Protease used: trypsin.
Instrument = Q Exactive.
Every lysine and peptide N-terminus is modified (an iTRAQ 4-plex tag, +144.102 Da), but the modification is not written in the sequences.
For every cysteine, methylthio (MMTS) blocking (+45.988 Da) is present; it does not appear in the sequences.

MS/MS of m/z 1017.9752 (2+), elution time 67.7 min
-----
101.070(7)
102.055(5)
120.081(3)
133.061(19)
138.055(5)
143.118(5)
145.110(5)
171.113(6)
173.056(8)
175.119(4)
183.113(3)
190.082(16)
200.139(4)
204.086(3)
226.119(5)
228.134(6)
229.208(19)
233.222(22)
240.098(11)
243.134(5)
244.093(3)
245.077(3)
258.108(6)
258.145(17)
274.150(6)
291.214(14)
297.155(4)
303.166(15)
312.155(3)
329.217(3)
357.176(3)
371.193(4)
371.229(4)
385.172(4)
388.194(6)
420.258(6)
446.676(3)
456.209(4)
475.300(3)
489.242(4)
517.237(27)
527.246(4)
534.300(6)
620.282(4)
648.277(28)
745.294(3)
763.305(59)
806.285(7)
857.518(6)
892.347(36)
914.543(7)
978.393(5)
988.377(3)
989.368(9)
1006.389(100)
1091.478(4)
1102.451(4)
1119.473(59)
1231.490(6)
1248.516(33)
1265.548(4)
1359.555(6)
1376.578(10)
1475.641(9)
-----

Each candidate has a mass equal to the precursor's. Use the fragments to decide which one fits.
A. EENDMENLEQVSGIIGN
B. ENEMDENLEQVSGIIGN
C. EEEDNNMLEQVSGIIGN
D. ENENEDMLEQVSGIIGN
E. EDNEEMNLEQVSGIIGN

Select B (ENEMDENLEQVSGIIGN). b and y ions that find a matching peak: 12 for A, 14 for B, 9 for C, 11 for D and 10 for E.

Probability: 99%
Fragment annotation:
133.06,y1
190.08,y2
303.17,y3
274.15,b1
388.19,b2
517.24,b3
648.28,b4
763.31,b5
892.35,b6
1006.39,b7
1119.47,b8
1248.52,b9
1376.58,b10
1475.64,b11
173.06,y2-NH3
745.29,b5-H2O
988.38,b7-H2O
989.37,b7-NH3
1102.45,b8-NH3
1231.49,b9-NH3
1359.56,b10-NH3
489.24,a3
620.28,a4
978.39,a7
1091.48,a8
143.12,internal GI-CO
171.11,internal GI
200.14,internal NL-CO
228.13,internal NL
240.10,internal EQ-H2O
243.13,internal LE
244.09,internal NE
245.08,internal DE
258.11,internal EQ
258.15,internal SGI
357.18,internal ENL
371.19,internal LEQ
371.23,internal SGII
101.07,imm Q
102.06,imm E
145.11,whole tag